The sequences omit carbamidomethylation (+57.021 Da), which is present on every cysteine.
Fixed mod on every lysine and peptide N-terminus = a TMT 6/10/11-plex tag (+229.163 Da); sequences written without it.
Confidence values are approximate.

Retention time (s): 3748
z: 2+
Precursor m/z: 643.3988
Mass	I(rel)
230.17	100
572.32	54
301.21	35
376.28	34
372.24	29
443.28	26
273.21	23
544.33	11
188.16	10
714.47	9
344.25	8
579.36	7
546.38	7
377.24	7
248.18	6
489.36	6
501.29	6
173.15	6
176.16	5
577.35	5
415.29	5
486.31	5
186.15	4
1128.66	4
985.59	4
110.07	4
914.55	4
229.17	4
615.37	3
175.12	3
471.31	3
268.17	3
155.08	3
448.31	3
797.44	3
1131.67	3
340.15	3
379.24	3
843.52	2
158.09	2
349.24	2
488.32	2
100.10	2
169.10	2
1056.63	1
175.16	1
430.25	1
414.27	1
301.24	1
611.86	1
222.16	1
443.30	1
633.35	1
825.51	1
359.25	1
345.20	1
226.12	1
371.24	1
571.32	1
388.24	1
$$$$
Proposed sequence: AAAEAPGLK
P(correct): 99%
Other candidates: none close
PTMs: only the fixed ones
Elemental formula: C52[13C]8H102N12[15N]2O16
Theoretical neutral mass: 1284.7807 Da
Neutral mass: 1284.783 Da
Order not fixed by the main ion series: A5-P6
Labelled peaks:
| m/z | ion |
|---|---|
| 155.08 | int PG |
| 169.10 | int AP |
| 226.12 | int APG |
| 230.17 | intact tag |
| 268.17 | int PGL |
| 273.21 | a1 |
| 301.21 | b1 |
| 344.25 | a2 |
| 359.25 | y1-NH3 |
| 372.24 | b2 |
| 376.28 | y1 |
| 415.29 | a3 |
| 443.28 | b3 |
| 489.36 | y2 |
| 544.33 | a4 |
| 546.38 | y3 |
| 572.32 | b4 |
| 714.47 | y5 |
| 797.44 | b7 |
| 825.51 | y6-H2O |
| 843.52 | y6 |
| 914.55 | y7 |
| 985.59 | y8 |

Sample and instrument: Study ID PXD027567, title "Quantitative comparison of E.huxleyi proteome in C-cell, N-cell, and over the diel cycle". In terms of species, the sample is from Emiliania huxleyi. Digest: trypsin. Instrument: Q Exactive HF, HCD.